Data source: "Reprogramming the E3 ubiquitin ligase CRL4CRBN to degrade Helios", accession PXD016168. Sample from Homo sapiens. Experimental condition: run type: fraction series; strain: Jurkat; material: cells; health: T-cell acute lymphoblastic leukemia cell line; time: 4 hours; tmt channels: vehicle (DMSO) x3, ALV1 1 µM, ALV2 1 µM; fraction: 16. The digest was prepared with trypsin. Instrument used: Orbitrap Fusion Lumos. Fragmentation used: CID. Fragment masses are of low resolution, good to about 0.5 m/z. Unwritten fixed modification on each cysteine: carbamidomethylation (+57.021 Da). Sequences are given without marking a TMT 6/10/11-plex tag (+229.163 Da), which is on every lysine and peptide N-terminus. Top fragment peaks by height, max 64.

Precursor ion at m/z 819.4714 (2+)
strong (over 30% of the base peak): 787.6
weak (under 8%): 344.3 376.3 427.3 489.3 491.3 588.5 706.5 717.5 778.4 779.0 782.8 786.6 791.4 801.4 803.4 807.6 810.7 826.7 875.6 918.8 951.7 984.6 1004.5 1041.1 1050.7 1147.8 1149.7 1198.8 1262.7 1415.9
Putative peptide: NM(ox)PVSFEVIK (probable, 90%)
Mods: oxidation on M2
Molecular formula: C69[13C]8H126N14[15N]2O20S
Bond coverage: 5 of 9
Neutral mass: 1636.928 Da
Order taken from the database: P3-E7
Peak labels: y1 (376.3), y2 (489.3), y3 (588.5), y8 (1147.8), b1 (344.3), b2 (491.3), b8 (1149.7), p-H2O 2+ (810.7)